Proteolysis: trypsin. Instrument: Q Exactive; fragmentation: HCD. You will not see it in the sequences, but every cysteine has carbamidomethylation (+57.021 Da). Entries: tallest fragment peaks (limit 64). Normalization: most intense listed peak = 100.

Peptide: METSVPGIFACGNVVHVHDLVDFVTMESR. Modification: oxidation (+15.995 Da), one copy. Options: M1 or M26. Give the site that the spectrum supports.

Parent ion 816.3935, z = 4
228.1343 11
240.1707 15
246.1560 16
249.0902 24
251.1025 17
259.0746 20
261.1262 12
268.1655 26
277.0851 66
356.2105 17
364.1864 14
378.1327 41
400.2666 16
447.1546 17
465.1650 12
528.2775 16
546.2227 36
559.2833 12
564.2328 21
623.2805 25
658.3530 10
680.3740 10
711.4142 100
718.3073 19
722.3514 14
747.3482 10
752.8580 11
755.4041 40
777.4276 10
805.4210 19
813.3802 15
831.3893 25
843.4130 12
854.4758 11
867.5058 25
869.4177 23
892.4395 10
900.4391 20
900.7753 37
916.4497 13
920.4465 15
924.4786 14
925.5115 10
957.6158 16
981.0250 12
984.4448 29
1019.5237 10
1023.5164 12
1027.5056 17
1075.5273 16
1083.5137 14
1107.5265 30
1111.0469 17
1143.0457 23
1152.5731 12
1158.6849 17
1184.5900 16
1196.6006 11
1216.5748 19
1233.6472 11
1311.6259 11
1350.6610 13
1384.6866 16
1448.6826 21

On the basis of b2 at 277.0851, b3 at 378.1327 and y19++ at 1107.5265, the site that fits is M1, not M26. Result: site M1, M(+15.99)ETSVPGIFACGNVVHVHDLVDFVTMESR.

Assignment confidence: confident
Peak identities: b2 (277.0851); b3 (378.1327); y24+++ M+1 (900.7753); b5-H2O (546.2227); y19++ (1107.5265); y8 (984.4448); internal PGI (268.1655); b8 (831.3893); y5 (623.2805); a2 (249.0902); y20++ (1143.0457); y7 (869.4177); b5 (564.2328); y12 (1448.6826); b2-H2O (259.0746); y24+++ (900.4391); b7 (718.3073); y21++ (1216.5748); b4-H2O (447.1546); y18++ (1027.5056); b8-H2O (813.3802); y9 (1083.5137); y6 (722.3514); b4 (465.1650); y10 (1196.6006); y11 (1311.6259); y15++ (892.4395)